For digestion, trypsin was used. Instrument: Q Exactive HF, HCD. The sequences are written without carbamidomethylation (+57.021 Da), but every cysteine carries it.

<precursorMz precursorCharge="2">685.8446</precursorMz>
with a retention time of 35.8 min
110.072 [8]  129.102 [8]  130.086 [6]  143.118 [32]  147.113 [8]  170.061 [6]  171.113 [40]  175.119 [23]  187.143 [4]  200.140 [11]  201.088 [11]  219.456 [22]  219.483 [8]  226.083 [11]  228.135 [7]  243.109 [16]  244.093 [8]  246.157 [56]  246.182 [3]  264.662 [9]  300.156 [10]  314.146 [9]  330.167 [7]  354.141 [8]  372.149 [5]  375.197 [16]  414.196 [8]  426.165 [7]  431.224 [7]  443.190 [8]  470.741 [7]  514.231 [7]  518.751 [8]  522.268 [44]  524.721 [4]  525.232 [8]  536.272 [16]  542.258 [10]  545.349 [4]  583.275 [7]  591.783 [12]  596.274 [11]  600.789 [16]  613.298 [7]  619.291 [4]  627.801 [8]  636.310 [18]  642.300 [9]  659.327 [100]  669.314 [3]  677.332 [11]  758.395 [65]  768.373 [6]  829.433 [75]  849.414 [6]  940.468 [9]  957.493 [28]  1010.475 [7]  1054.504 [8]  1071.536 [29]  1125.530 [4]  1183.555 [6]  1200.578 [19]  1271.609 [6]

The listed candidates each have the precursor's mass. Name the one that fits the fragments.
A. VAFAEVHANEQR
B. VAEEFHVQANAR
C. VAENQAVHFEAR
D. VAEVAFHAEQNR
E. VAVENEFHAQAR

It is C, VAENQAVHFEAR.

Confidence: secure
Ions assigned: 110.072 immonium H, 143.118 a2, 171.113 b2, 175.119 y1, 201.088 internal AE, 226.083 internal EN-H2O, 243.109 internal NQ, 244.093 internal EN, 246.157 y2, 300.156 b3, 314.146 internal NQA, 354.141 internal ENQ-H2O, 372.149 internal ENQ, 375.197 y3, 414.196 b4, 443.190 internal AENQ, 470.741 y8-NH3 2+, 522.268 y4, 525.232 b5-NH3, 536.272 y9 2+, 542.258 b5, 591.783 y10-H2O 2+, 596.274 b6-NH3, 600.789 y10 2+, 613.298 b6, 627.801 y11-NH3 2+, 636.310 y11 2+, 642.300 y5-NH3, 659.327 y5, 677.332 precursor-NH3 2+, 758.395 y6, 829.433 y7, 940.468 y8-NH3, 957.493 y8, 1054.504 y9-NH3, 1071.536 y9, 1125.530 b10, 1183.555 y10-NH3, 1200.578 y10, 1271.609 y11